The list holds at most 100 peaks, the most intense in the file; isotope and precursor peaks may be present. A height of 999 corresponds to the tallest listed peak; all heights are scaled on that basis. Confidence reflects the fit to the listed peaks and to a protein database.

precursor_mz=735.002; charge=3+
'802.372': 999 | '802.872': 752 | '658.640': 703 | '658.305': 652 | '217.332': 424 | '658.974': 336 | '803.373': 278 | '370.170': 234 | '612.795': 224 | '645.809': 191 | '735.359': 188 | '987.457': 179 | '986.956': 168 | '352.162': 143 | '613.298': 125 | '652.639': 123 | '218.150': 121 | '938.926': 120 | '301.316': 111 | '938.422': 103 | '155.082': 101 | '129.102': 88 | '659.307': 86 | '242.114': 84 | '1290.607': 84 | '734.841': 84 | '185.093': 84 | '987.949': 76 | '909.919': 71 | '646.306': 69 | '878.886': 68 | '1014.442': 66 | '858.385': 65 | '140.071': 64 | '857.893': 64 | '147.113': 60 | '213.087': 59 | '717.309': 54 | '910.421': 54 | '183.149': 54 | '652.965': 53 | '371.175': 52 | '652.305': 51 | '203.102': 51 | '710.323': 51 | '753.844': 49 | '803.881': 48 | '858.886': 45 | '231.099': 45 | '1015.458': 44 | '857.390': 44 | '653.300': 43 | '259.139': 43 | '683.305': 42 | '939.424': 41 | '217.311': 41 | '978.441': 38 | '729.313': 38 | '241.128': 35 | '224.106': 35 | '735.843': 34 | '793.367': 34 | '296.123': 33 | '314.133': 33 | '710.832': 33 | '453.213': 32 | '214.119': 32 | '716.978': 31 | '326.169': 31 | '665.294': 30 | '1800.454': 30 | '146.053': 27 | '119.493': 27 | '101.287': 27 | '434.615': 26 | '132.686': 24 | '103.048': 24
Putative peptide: ETPGSQPSEPCSGVSRQEEAK
Conf.: high
Competing matches: nothing close
Backbone bonds with an ion: 9 of 20
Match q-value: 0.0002
Protein: Microtubule-associated protein 4 (Map4, P27546)
Position in protein: 626-646
Protein's organism: Mus musculus
Precursor neutral mass: 2201.984 Da
Order not fixed by the main ion series: E1-T2, S5-Q6, P10-E19
Annotation: 129.10 is y1-H2O, 147.11 is y1, 155.08 is PG internal, 185.09 is PS internal, 203.10 is a2, 213.09 is b2-H2O, 218.15 is y2, 231.10 is b2, 242.11 is PGS internal, 296.12 is PSE-H2O internal, 314.13 is PSE internal, 370.17 is PGSQ internal, 371.18 is PGSQ internal+i, 645.81 is y12²⁺, 646.31 is y12²⁺+i, 658.31 is y19³⁺, 658.64 is y19³⁺+i, 658.97 is y19³⁺+2i, 659.31 is y19³⁺+3i, 710.32 is y13²⁺, 753.84 is y14²⁺, 793.37 is y15-H2O²⁺, 802.37 is y15²⁺, 802.87 is y15²⁺+i, 803.37 is y15²⁺+2i, 803.88 is y15²⁺+3i, 857.39 is y16-H2O²⁺, 857.89 is y16-NH3²⁺, 909.92 is y17²⁺, 910.42 is y17²⁺+i, 938.42 is y18²⁺, 938.93 is y18²⁺+i, 939.42 is y18²⁺+2i, 978.44 is y19-NH3²⁺, 986.96 is y19²⁺, 987.46 is y19²⁺+i, 1290.61 is y12

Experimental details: This sample is of Mus musculus origin. Experimental condition: strain: C57BL/10J; extract: SDS lysate, MED FASP LysC and trypsin digest. Protein digestion was performed with trypsin. Fragmentation: HCD; instrument: Q Exactive HF.